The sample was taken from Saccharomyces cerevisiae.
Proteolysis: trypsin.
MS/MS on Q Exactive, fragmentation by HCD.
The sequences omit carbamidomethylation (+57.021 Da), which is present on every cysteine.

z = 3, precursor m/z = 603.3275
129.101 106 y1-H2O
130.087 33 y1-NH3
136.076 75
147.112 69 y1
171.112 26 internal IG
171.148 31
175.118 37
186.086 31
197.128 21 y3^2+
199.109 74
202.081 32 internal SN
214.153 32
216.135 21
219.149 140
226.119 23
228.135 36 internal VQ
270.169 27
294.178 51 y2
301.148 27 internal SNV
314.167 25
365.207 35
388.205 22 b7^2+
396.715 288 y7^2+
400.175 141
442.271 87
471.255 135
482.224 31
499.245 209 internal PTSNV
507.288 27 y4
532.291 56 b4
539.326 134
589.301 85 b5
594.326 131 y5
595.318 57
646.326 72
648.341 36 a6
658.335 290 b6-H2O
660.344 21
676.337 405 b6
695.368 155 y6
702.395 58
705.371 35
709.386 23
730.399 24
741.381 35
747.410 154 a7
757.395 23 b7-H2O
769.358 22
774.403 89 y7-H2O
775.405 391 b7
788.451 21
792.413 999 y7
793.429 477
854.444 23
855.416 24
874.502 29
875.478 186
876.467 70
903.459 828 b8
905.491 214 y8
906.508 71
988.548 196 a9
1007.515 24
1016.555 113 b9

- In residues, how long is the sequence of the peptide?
  A total of 16 residues.

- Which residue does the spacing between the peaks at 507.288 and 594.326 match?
  Gap 87.038: serine (S), residue mass 87.032.

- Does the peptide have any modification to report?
  None to report.

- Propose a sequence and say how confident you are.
  DRFIGSVQIPTSNVFK 99%

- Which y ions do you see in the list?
  y1, y2, y3, y4, y5, y6, y7 and y8.

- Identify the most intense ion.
  m/z 792.413 is labelled y7, which refers to the last 7 residues (PTSNVFK), charge 1+.